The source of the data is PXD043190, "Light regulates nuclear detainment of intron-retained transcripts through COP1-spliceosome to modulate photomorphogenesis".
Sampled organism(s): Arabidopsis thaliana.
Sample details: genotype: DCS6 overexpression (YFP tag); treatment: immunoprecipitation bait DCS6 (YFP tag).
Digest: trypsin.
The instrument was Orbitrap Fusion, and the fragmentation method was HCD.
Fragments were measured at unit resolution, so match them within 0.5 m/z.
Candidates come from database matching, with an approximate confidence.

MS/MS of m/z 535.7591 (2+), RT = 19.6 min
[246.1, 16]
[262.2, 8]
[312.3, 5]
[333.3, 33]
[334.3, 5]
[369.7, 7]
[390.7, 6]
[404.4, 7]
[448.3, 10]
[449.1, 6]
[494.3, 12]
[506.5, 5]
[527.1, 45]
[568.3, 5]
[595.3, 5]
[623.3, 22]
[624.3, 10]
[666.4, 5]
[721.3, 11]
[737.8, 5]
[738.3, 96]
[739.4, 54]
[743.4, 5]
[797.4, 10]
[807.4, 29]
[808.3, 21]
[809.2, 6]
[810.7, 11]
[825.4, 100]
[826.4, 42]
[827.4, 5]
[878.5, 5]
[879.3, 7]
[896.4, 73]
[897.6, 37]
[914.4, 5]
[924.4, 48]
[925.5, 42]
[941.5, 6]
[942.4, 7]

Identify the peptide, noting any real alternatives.
1. EDGEHLSGVK	high

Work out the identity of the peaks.
ion	m/z
y2 +VK	246.1
y8	826.4
y9 +D	941.5
b5	568.3
b8 +LSG	825.4
b9 +V	924.4
y6-NH3	623.3
b8-H2O	807.4
a8	797.4
parent-H2O^2	527.1
y6-NH3 13C	624.3
y8 13C	827.4

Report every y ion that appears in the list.
y2, y8 and y9.

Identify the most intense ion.
Identity of m/z 825.4: b8 - the first 8 residues (EDGEHLSG), charge 1+.

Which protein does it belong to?
SART-1 family protein DOT2 (DOT2, Q9LFE0), residues 242 to 251; number of other genes with the same peptide: 1.